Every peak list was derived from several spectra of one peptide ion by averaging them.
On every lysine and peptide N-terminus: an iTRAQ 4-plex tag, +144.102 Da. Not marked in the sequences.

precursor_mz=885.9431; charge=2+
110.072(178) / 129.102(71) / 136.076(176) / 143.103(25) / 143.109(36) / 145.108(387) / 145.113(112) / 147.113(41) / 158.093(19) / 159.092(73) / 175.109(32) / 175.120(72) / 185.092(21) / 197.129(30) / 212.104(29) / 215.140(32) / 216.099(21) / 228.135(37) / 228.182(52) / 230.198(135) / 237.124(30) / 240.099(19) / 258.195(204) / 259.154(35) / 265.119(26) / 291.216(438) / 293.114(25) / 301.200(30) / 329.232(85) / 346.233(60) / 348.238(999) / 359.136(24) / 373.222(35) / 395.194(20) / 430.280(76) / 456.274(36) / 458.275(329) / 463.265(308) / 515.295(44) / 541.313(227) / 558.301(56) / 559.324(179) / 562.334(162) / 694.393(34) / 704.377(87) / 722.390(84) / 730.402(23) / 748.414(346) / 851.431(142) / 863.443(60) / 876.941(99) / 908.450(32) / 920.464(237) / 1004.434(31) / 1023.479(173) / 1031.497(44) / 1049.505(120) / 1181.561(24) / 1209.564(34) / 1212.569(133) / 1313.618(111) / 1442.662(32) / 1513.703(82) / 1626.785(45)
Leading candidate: IAETYEGDWVDGK
Confidence in the match: 0.99
Lower-ranked matches: -
Formula: C74[13C]6H119N17[15N]2O26; Residues the ladder does not order: none
Fragment assignments: 291.22 y1 +K | 348.24 y2 +G | 463.27 y3 +D | 562.33 y4 +V | 748.41 y5 +W | 863.44 y6 +D | 920.46 y7 +G | 1049.51 y8 +E | 1212.57 y9 +Y | 1313.62 y10 +T | 1442.66 y11 +E | 1513.70 y12 +A | 258.20 b1 +I | 329.23 b2 +A | 458.28 b3 +E | 559.32 b4 +T | 722.39 b5 +Y | 851.43 b6 +E | 908.45 b7 +G | 1023.48 b8 +D | 1209.56 b9 +W | 730.40 y5-H2O | 1031.50 y8-H2O | 541.31 b4-H2O | 704.38 b5-H2O | 230.20 a1 | 430.28 a3 | 694.39 a5 | 1181.56 a9 | 876.94 p-H2O^2+ | 237.12 int. TY-CO | 265.12 int. TY | 293.11 int. YE | 359.14 int. GDW | 136.08 Imm-Y | 159.09 Imm-W | 145.11 intact tag

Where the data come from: The sample is from Plasmodium falciparum. The experiment used HCD for fragmentation.